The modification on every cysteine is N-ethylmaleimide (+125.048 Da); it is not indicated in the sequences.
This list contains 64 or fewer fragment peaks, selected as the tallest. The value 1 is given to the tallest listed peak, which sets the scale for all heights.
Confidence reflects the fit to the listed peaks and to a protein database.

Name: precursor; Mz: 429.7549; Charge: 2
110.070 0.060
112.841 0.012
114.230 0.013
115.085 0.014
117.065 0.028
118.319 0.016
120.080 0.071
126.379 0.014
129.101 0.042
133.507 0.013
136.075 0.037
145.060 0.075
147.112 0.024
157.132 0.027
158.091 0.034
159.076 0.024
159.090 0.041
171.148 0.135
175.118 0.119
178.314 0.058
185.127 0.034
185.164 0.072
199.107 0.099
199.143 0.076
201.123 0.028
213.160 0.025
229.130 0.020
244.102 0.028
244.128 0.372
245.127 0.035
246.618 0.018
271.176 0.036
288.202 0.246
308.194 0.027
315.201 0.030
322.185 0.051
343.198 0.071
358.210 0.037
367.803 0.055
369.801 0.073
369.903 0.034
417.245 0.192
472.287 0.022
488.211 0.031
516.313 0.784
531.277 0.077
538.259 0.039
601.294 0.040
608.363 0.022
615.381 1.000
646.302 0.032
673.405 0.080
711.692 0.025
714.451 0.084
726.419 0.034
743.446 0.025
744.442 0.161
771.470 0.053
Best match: SGVVVEIR
Assignment confidence: 99%
Not ruled out: none in contention
Mods: none
Molecular formula: C37H67N11O12
Theoretical neutral mass: 857.4971 Da
Error: -2.1 ppm
Cleavages seen: 7 of 7
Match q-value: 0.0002
Observed mass: 857.495 Da
Peptide ends: one end was not made by the enzyme
Residues the ladder does not order: none
Assignments: 117.065 [a2+], 145.060 [b2+], 158.091 [y1-NH3+], 171.148 [internal VV-CO], 175.118 [y1+], 199.143 [internal VV], 244.128 [b3+], 271.176 [y2-NH3+], 288.202 [y2+], 308.194 [y5++], 315.201 [a4+], 343.198 [b4+], 417.245 [y3+], 516.313 [y4+], 615.381 [y5+], 714.451 [y6+], 771.470 [y7+]

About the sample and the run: The study's record names Yarrowia lipolytica and Rhodotorula toruloides. Experimental condition: strain: IFO0880; material: cells; method: label-free data-dependent acquisition, Orbitrap Fusion Lumos. The proteins had been digested by trypsin. The fragmentation method was HCD.